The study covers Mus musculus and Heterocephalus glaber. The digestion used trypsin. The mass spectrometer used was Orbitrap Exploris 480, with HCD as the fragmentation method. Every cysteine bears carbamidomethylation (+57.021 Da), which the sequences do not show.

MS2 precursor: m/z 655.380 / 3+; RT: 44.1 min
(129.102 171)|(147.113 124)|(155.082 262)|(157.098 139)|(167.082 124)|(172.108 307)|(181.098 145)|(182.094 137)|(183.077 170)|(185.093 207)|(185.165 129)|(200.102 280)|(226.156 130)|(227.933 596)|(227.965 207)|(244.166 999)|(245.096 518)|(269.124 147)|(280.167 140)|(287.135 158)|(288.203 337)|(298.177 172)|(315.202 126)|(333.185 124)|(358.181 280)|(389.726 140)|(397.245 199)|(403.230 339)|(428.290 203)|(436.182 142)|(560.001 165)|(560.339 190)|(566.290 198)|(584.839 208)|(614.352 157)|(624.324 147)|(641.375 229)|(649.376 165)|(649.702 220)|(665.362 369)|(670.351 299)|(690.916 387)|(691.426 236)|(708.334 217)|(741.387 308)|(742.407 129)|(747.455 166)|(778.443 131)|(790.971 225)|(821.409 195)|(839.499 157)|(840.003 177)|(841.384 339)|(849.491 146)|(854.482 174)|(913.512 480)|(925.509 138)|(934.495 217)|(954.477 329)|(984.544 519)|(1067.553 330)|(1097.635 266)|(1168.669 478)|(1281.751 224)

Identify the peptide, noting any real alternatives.
QASPSIVIALAGNKADLAPK
ID confidence: firm

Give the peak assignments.
y1 147.113
y2 244.166
y3 315.202
y4 428.290
y6 614.352
y9 913.512
y10 984.544
y11 1097.635
y12 1168.669
y12++ 584.839
y13 1281.751
y13++ 641.375
y14++ 690.916
y15++ 747.455
y16++ 790.971
y17++ 839.499
y17+++ 560.001
b2 200.102
b3 287.135
y1-H2O 129.102
y2-H2O 226.156
y3-NH3 298.177
b2-H2O 182.094
b2-NH3 183.077
b3-H2O 269.124
b6-H2O 566.290
b7-H2O 665.362
b8-H2O 778.443
b9-H2O 849.491
a2 172.108
p-H2O+++ 649.376
p-NH3+++ 649.702
internal SP-CO 157.098
internal SP-H2O 167.082
internal SP 185.093
internal PSIV 397.245
y17+++ isotope 560.339
y17++ isotope 840.003